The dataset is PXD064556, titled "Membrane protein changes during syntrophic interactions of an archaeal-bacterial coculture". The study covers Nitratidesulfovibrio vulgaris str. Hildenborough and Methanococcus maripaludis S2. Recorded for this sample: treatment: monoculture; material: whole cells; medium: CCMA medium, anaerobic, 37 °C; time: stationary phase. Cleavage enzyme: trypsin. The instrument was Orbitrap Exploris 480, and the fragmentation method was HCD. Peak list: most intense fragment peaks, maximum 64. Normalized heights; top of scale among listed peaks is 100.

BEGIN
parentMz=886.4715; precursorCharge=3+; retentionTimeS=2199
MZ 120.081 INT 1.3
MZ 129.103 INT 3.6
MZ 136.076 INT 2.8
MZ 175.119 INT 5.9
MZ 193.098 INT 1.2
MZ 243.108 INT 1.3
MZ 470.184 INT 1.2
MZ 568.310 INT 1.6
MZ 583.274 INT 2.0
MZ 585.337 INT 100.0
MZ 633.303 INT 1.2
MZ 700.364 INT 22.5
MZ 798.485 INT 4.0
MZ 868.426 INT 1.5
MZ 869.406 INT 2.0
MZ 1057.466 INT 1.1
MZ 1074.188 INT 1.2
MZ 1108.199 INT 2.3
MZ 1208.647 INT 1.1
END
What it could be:
1) NQAETLIHVSNIYYNVPQIELAK | 60%
Annotated peaks:
798.485  y7
129.103  y1-H2O
136.076  immonium Y
243.108  b2